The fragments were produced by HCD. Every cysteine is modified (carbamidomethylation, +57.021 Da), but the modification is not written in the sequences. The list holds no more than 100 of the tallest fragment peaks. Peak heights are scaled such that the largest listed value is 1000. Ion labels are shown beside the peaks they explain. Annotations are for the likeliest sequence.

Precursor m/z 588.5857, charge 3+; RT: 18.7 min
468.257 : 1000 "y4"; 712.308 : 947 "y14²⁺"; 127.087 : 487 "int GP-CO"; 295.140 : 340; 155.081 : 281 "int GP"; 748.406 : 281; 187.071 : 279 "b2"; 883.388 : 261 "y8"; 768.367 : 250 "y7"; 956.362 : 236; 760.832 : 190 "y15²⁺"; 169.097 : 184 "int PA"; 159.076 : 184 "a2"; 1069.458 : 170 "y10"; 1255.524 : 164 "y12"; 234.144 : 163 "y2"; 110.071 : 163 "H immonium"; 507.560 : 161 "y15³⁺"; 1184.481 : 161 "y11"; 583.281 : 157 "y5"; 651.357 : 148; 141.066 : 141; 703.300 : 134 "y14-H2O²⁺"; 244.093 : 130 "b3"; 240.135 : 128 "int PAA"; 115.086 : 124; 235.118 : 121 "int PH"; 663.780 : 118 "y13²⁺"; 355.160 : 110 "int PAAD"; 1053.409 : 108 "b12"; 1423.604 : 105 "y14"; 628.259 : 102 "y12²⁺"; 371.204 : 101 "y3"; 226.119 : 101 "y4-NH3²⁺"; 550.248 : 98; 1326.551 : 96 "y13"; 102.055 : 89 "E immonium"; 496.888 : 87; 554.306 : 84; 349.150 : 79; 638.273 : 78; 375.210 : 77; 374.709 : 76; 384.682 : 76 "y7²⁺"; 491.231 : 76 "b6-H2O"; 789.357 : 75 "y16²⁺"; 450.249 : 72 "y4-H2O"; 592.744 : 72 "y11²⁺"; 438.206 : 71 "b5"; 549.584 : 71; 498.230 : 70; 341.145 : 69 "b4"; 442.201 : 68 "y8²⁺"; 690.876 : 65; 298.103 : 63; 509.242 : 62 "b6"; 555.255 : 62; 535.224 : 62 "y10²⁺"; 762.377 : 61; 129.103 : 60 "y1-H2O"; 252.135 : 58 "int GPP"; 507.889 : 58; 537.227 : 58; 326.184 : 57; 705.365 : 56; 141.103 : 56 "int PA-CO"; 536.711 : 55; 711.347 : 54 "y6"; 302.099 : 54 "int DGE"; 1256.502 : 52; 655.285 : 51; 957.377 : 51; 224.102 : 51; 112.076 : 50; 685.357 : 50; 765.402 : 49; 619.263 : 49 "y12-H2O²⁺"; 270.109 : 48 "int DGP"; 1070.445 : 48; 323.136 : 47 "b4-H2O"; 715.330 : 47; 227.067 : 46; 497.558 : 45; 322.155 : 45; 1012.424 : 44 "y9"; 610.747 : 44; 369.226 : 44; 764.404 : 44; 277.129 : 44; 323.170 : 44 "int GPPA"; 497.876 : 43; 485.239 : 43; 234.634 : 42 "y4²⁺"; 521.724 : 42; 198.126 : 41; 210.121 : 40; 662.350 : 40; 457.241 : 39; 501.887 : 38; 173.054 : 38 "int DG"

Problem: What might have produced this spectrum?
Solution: ADGPPAADGEDGQDPHSK
Certainty: high